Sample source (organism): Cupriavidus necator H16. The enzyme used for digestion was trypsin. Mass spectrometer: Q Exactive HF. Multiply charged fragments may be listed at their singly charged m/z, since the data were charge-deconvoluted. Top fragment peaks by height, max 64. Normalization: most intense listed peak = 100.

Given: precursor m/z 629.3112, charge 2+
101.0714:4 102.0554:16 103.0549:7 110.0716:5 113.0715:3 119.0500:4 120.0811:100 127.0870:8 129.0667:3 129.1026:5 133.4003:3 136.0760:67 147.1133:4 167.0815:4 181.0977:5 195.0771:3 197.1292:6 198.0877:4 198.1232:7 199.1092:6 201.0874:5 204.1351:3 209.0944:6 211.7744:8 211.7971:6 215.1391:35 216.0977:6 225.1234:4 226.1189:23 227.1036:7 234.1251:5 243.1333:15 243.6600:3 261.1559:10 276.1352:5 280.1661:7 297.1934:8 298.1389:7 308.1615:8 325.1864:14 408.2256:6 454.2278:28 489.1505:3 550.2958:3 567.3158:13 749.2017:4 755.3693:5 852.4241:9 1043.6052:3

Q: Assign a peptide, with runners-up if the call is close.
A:
1. ELYPEAFFGGK (0.99)

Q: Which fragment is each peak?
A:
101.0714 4 ?
102.0554 16 a1+
103.0549 7 ?
110.0716 5 ?
113.0715 3 ?
119.0500 4 ?
120.0811 100 immonium F
127.0870 8 ?
129.0667 3 ?
129.1026 5 y1-H2O+
133.4003 3 ?
136.0760 67 immonium Y
147.1133 4 y1+
167.0815 4 ?
181.0977 5 ?
195.0771 3 ?
197.1292 6 ?
198.0877 4 ?
198.1232 7 ?
199.1092 6 int PE-CO
201.0874 5 int EA
204.1351 3 y2+
209.0944 6 int PE-H2O
211.7744 8 ?
211.7971 6 ?
215.1391 35 a2+
216.0977 6 ?
225.1234 4 b2-H2O+
226.1189 23 ?
227.1036 7 int PE
234.1251 5 ?
243.1333 15 b2+
243.6600 3 ?
261.1559 10 y3+
276.1352 5 ?
280.1661 7 ?
297.1934 8 ?
298.1389 7 int PEA
308.1615 8 ?
325.1864 14 ?
408.2256 6 y4+
454.2278 28 ?
489.1505 3 ?
550.2958 3 ?
567.3158 13 ?
749.2017 4 ?
755.3693 5 y7+
852.4241 9 y8+
1043.6052 3 ?

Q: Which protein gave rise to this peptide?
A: Glutathione S-transferase (H16_A1103, Q0KCM7), residues 104 to 114.

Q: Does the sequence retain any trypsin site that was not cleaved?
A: None present.

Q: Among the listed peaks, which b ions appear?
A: b2.